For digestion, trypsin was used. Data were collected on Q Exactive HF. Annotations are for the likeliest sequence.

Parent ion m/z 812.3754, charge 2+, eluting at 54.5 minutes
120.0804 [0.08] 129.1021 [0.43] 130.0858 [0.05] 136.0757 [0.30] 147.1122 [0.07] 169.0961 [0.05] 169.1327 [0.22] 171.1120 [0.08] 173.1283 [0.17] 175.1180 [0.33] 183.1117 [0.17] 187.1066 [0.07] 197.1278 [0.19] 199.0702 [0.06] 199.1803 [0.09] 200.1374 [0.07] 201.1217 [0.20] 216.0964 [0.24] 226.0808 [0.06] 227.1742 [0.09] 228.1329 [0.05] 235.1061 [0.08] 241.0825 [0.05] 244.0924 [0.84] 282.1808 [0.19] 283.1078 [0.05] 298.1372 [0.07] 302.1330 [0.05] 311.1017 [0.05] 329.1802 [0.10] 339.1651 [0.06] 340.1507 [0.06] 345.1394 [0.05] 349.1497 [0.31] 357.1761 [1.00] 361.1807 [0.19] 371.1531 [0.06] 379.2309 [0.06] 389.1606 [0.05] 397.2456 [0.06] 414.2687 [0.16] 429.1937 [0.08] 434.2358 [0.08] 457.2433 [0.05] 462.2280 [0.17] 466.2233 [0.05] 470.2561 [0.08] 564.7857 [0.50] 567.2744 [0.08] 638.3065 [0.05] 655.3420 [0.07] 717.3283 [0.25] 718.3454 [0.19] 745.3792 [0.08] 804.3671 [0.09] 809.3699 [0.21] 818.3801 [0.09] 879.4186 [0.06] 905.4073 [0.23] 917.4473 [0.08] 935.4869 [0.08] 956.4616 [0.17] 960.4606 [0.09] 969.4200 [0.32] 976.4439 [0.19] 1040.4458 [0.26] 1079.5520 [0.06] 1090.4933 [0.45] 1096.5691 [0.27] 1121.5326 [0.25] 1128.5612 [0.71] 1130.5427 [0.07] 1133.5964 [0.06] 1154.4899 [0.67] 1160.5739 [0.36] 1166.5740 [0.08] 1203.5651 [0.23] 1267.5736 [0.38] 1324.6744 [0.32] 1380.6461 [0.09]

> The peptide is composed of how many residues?
The peptide has 14 residues.

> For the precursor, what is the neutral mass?
1622.736 Da. Working: subtract the proton mass 1.00728 from the m/z, then multiply by 2.

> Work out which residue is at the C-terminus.
It is arginine (R).

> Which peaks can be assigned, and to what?
175.1180: y1
216.0964: a2
226.0808: b2-H2O
244.0924: b2
329.1802: a3
339.1651: b3-H2O
340.1507: b3-NH3
357.1761: b3
361.1807: y3
462.2280: y4
470.2561: b4
567.2744: b5-NH3
638.3065: b6-NH3
655.3420: b6
745.3792: y7-CH4SO
809.3699: y7
905.4073: y8-CH4SO
969.4200: y8
976.4439: y9-CH4SO
1040.4458: y9
1090.4933: y10-CH4SO
1154.4899: y10
1267.5736: y11
1380.6461: y12

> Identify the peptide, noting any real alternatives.
NELLNAC(cam)SM(ox)LTADR, probability 99%

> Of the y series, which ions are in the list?
y1, y3, y4, y7, y8, y9, y10, y11 and y12.

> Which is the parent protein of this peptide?
Insulin-degrading enzyme (A0A7M7LJA6), residues 689 to 702 (shared; other genes: 1).